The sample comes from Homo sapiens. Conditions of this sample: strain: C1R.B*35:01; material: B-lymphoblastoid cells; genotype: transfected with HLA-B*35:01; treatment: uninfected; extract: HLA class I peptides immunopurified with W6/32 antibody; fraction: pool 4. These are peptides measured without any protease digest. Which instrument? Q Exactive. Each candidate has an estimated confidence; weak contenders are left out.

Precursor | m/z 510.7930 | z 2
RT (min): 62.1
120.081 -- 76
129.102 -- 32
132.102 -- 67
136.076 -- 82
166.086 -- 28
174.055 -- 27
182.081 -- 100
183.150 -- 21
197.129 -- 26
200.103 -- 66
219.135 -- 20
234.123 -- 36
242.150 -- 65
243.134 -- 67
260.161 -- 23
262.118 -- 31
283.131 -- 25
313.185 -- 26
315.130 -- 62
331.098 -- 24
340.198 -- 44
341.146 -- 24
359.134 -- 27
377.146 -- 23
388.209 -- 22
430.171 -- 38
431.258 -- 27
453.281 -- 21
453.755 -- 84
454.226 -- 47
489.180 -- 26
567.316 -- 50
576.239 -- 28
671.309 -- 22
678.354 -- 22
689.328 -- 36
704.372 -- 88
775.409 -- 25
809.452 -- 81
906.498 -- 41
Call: NFDALISKI (low)
Precursor neutral mass: 1019.571 Da
Peak labels:
120.08,imm(F)
132.10,y1
234.12,a2
262.12,b2
359.13,b3-H2O
377.15,b3
430.17,b4-H2O
Likely co-fragmented peptide: IPNEIIHAL, 2+, precursor 510.30. Ions: y3 340.20, y4 453.28, b4 454.23, b5 567.32, y7 809.45, y8 906.50